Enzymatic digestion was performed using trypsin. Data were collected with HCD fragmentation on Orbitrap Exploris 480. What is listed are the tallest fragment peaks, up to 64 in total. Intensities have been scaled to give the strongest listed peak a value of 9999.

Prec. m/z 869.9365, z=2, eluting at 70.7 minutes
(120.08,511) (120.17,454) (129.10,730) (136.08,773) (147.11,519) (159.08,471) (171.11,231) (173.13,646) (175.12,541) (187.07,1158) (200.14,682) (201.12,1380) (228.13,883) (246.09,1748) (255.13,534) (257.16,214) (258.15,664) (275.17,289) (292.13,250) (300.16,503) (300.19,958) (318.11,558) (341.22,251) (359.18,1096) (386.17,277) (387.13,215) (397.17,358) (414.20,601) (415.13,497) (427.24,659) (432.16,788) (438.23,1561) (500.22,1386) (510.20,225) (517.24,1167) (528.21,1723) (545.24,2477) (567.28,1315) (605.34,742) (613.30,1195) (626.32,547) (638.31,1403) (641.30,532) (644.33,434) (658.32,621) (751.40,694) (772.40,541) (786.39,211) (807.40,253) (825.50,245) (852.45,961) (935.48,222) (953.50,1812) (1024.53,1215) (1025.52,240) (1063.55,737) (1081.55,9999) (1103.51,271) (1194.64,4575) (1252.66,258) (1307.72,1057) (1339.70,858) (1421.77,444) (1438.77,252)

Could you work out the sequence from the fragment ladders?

The precursor ion (m/z 869.9365, charge 2+) has a neutral mass of 1737.858 Da.

Stepping through the y ions from the C-terminus, beginning from water plus a proton (19.018):
y1 147.11: +128.09 = K
y2 275.17: +128.06 = Q
y3 438.23: +163.06 = Y
y4 567.28: +129.05 = E
y5 638.31: +71.03 = A
y6 751.40: +113.09 = L/I
y7 852.45: +101.05 = T
y8 953.50: +101.05 = T
y9 1024.53: +71.03 = A
y10 1081.55: +57.02 = G
y11 1194.64: +113.09 = L/I
y12 1307.72: +113.08 = L/I
y13 1421.77: +114.05 = N
Subtracting the last y ion from MH+: 317.10 = a gap of unknown composition

b-ion series, N-terminus onward, starting at 1.007 (a proton):
b ion 187.07: +186.06 = a gap consistent with W, or A + D, or E + G
b ion 318.11: +131.04 = M
b ion 432.16: +114.05 = N
b ion 545.24: +113.08 = L/I
b ion 658.32: +113.08 = L/I
b ion 786.39: +128.07 = a gap consistent with Q, or A + G

Partial sequence: <gap 186.06>MNLLGATTLAEYQK. Any L could be I.

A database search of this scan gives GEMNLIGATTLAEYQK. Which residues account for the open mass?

Gap 186.06 -> GE (186.064)
Total: 1737.861 Da calculated, 1737.858 Da from the precursor.

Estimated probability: 99%
Fragment annotation: 129.10 = y_1-H2O, 136.08 = imm Y, 147.11 = y_1, 159.08 = a_2, 171.11 = int IG, 187.07 = b_2, 200.14 = int NL-CO, 228.13 = int NL, 246.09 = int MN, 257.16 = y_2-H2O, 258.15 = y_2-NH3, 275.17 = y_2, 292.13 = int YQ, 318.11 = b_3, 341.22 = int NLI, 359.18 = int MNL, 415.13 = b_4-NH3, 432.16 = b_4, 438.23 = y_3, 517.24 = a_5, 528.21 = b_5-NH3, 545.24 = b_5, 567.28 = y_4, 638.31 = y_5, 641.30 = b_6-NH3, 658.32 = b_6, 751.40 = y_6, 786.39 = b_8, 852.45 = y_7, 935.48 = y_8-H2O, 953.50 = y_8, 1024.53 = y_9, 1063.55 = y_10-H2O, 1081.55 = y_10, 1194.64 = y_11, 1307.72 = y_12, 1421.77 = y_13